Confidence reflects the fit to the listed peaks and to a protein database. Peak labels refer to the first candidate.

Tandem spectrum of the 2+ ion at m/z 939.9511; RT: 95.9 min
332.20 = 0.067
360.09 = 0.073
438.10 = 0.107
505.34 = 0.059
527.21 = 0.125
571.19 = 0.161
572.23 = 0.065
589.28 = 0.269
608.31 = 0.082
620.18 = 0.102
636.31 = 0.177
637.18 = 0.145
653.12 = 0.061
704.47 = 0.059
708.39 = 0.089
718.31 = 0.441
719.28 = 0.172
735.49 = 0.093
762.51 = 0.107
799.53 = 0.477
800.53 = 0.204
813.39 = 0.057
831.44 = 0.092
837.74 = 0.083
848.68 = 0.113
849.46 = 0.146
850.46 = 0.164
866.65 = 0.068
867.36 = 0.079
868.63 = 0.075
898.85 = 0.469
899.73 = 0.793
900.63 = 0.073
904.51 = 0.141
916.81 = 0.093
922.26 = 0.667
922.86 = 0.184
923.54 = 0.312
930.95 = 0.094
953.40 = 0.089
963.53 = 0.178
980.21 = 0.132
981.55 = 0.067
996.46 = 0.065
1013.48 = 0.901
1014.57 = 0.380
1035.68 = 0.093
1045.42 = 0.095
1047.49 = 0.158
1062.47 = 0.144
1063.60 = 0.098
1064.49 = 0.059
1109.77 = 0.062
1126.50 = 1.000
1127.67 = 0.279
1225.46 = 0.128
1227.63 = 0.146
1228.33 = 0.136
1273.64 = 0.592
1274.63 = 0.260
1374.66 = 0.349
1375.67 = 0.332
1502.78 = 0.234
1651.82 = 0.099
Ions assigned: 360.09 = b3-NH3; 589.28 = b5-NH3; 636.31 = y5; 735.49 = b6-H2O; 799.53 = y6; 800.53 = y6 M+1; 849.46 = b7-NH3; 866.65 = b7; 930.95 = prec-H2O^2; 963.53 = b8-H2O; 981.55 = b8; 996.46 = y8-NH3; 1013.48 = y8; 1014.57 = y8 M+1; 1062.47 = b9-H2O; 1063.60 = b9-H2O M+1; 1126.50 = y9; 1127.67 = y9 M+1; 1273.64 = y10; 1274.63 = y10 M+1; 1374.66 = y11; 1375.67 = y11 M+1; 1502.78 = y12
Best candidate: QTFQTFIDVYNEM[Oxidation]VK [0.99]
Monoisotopic mass: 1877.8870 Da
Precursor mass error: +0.4 ppm
Share of listed intensity explained: 50%
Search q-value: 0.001
Taxon: Bacillus subtilis
Precursor neutral mass: 1877.888 Da
Order not shown by the fragments: Q1-F3, N11-K15

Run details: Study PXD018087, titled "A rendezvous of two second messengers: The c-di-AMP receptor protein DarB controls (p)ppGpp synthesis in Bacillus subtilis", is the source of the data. Species of origin: Bacillus subtilis subsp. subtilis str. 168. Proteins were proteolysed with trypsin. Precursors were fragmented using CID. MS2 resolution: low (0.5 m/z tolerance).